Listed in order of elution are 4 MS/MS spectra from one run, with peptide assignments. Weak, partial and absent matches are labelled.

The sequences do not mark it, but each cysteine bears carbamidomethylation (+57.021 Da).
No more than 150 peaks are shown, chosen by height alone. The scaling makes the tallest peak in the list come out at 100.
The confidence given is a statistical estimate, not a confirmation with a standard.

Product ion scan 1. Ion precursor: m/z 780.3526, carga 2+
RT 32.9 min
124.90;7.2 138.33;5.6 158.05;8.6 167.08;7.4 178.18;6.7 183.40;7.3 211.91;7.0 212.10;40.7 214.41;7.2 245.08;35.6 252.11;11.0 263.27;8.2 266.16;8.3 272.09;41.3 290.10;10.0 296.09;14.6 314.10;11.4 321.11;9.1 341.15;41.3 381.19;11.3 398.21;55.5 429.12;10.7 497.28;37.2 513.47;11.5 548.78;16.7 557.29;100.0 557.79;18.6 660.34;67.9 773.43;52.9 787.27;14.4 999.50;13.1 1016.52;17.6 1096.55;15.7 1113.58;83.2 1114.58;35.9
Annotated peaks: 158.05 [b1], 212.10 [int. PN], 245.08 [b2], 252.11 [int. NH], 266.16 [y2-H2O], 272.09 [int. SSD-H2O], 290.10 [int. SSD], 314.10 [b3-H2O], 341.15 [int. PNE], 381.19 [y3-NH3], 398.21 [y3], 429.12 [b4-H2O], 497.28 [y4], 548.78 [y9-NH3²⁺], 557.29 [y9²⁺], 557.79 [y9²⁺ iso1], 660.34 [y5], 773.43 [y6], 787.27 [b7], 999.50 [y8-NH3], 1016.52 [y8], 1096.55 [y9-NH3], 1113.58 [y9], 1114.58 [y9 iso1]
Likeliest peptide: (+42.01)-DSSDPNELYVNHK
Posterior probability: 99%
Chemical formula: C66H98N18O26; Theoretical neutral mass: 1558.6900 Da; Neutral mass: 1558.691 Da

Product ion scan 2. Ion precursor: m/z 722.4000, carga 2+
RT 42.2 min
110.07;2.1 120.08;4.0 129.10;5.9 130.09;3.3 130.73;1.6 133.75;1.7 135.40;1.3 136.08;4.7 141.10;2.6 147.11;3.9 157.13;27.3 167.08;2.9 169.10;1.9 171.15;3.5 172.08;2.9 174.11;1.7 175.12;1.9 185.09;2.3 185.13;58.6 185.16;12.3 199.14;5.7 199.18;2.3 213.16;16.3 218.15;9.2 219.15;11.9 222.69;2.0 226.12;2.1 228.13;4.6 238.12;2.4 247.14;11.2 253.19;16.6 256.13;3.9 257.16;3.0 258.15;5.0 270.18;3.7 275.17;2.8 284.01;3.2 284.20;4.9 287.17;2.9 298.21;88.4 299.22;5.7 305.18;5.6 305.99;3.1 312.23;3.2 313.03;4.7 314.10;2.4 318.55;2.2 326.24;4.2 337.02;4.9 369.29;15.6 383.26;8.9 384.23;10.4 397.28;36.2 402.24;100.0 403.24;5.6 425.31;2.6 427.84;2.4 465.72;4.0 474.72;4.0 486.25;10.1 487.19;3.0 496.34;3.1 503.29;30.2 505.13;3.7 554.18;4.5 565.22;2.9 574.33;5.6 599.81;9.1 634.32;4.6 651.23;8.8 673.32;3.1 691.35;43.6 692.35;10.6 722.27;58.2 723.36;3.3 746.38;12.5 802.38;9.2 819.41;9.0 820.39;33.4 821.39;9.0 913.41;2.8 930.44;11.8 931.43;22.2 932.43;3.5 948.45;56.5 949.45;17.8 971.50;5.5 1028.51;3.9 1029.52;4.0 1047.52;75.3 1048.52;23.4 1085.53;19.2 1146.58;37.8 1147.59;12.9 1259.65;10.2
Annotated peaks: 129.10 [y1-H2O], 130.09 [y1-NH3], 147.11 [y1], 157.13 [a2], 167.08 [int. PS-H2O], 171.15 [int. VV-CO], 185.09 [int. PS], 185.13 [b2], 185.16 [int. IV-CO], 199.14 [int. VV], 213.16 [int. IV], 218.15 [y2], 228.13 [int. VQ], 238.12 [int. PSA-H2O], 256.13 [int. PSA], 287.17 [y3-H2O], 298.21 [b3], 299.22 [b3 iso1], 305.18 [y3], 312.23 [int. IVV], 326.24 [int. LIV], 369.29 [a4], 384.23 [y4-H2O], 397.28 [b4], 402.24 [y4], 403.24 [y4 iso1], 425.31 [int. LIVV], 465.72 [y9-H2O²⁺], 474.72 [y9²⁺], 486.25 [y5-NH3], 496.34 [b5], 503.29 [y5], 634.32 [y6], 691.35 [y7], 692.35 [y7 iso1], 802.38 [y8-H2O], 820.39 [y8], 821.39 [y8 iso1], 930.44 [y9-H2O], 931.43 [y9-NH3], 932.43 [y9-NH3 iso1], 948.45 [y9], 949.45 [y9 iso1], 1029.52 [y10-H2O], 1047.52 [y10], 1048.52 [y10 iso1], 1146.58 [y11], 1259.65 [y12]
Likeliest peptide: ALIVVQQ(+0.98)GMTPSAK
Posterior probability: 95%
Chemical formula: C63H110N16O20S; Theoretical neutral mass: 1442.7803 Da; Neutral mass: 1442.785 Da

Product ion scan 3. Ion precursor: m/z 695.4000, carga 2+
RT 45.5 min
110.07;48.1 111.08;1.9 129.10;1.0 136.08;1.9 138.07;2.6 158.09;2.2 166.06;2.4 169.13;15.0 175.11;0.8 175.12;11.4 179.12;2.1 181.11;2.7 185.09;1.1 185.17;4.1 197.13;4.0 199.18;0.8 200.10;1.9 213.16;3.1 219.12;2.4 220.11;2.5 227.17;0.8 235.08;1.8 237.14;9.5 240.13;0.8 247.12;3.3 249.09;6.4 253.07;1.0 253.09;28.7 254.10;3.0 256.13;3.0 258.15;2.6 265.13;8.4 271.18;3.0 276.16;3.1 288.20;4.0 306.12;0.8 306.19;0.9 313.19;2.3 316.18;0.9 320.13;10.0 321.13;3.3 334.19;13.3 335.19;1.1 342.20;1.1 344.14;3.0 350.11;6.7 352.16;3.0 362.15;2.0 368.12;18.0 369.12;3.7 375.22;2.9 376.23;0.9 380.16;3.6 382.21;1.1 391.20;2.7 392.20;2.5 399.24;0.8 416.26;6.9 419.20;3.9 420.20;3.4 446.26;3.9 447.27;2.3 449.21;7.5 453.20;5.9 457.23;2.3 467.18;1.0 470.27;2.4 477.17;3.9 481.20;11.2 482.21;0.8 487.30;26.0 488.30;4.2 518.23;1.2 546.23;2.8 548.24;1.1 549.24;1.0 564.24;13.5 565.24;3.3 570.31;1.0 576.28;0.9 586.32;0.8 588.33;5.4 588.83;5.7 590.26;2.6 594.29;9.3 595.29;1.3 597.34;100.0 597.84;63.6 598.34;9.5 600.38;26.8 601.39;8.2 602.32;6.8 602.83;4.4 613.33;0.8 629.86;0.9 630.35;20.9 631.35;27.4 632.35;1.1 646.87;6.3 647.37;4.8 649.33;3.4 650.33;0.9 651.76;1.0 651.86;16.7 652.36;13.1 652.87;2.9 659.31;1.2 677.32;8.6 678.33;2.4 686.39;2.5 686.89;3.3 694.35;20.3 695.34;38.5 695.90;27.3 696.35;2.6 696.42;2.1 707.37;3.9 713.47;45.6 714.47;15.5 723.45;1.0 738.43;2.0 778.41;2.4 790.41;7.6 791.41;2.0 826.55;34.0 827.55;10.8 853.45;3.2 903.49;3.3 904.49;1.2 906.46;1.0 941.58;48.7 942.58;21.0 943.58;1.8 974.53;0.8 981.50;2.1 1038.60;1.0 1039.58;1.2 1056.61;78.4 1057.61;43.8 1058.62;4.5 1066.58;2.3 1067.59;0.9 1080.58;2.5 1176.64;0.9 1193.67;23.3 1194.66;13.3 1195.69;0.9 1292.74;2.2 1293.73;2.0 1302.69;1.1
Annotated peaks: 110.07 [imm H], 111.08 [imm H iso1], 158.09 [y1-NH3], 169.13 [a2], 175.12 [y1], 179.12 [b2-H2O], 197.13 [b2], 199.18 [int. IL-CO], 200.10 [int. AQ], 227.17 [int. IL], 237.14 [int. VH], 253.09 [int. HD], 254.10 [int. HD iso1], 271.18 [y2-NH3], 288.20 [y2], 306.19 [a3], 313.19 [int. IAQ], 316.18 [b3-H2O], 334.19 [b3], 335.19 [b3 iso1], 342.20 [int. DIL], 344.14 [int. DDI], 352.16 [int. VHD], 368.12 [int. HDD], 369.12 [int. HDD iso1], 399.24 [y3-NH3], 416.26 [y3], 449.21 [b4], 457.23 [int. DDIL], 470.27 [y4-NH3], 481.20 [int. HDDI], 482.21 [int. HDDI iso1], 487.30 [y4], 488.30 [y4 iso1], 546.23 [b5-H2O], 564.24 [b5], 565.24 [b5 iso1], 588.33 [y10-H2O²⁺], 588.83 [y10-H2O²⁺ iso1], 597.34 [y10²⁺], 597.84 [y10²⁺ iso1], 598.34 [y10²⁺ iso2], 600.38 [y5], 601.39 [y5 iso1], 646.87 [y11²⁺], 647.37 [y11²⁺ iso1], 649.33 [a6], 650.33 [a6 iso1], 659.31 [b6-H2O], 677.32 [b6], 678.33 [b6 iso1], 686.39 [parent-H2O²⁺], 686.89 [parent-H2O²⁺ iso1], 713.47 [y6], 714.47 [y6 iso1], 790.41 [b7], 791.41 [b7 iso1], 826.55 [y7], 827.55 [y7 iso1], 903.49 [b8], 904.49 [b8 iso1], 941.58 [y8], 942.58 [y8 iso1], 943.58 [y8 iso2], 974.53 [b9], 1038.60 [y9-H2O], 1039.58 [y9-NH3], 1056.61 [y9], 1057.61 [y9 iso1], 1176.64 [y10-NH3], 1193.67 [y10], 1194.66 [y10 iso1], 1292.74 [y11]
Likeliest peptide: PVHDDILIAQLR
Posterior probability: 99%
Chemical formula: C62H104N18O18; Theoretical neutral mass: 1388.7776 Da; Neutral mass: 1388.785 Da

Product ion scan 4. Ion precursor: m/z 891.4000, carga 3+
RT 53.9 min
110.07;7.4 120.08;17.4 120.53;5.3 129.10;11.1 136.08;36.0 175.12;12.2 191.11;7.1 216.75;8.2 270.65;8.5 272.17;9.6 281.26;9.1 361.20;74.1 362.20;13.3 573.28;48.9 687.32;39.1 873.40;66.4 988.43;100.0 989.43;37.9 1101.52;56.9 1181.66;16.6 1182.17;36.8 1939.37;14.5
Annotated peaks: 136.08 [imm Y], 175.12 [y1], 361.20 [y2], 362.20 [y2 iso1], 573.28 [y4], 687.32 [y5], 873.40 [y6], 988.43 [y7], 989.43 [y7 iso1], 1101.52 [y8]
Likeliest peptide: YSDKYQMSGPIDNAIDWNPDWR at M+1
Posterior probability: 70%
Alternatives: YSDKYQ(+0.98)MSGPIDNAIDWNPDWR (10%); YSDKYQMSGPIDN(+0.98)AIDWNPDWR (10%)
Neutral mass: 2671.178 Da (M+1 peak)

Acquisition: The specimen is from Homo sapiens. For digestion, trypsin was used. Fragmentation: HCD.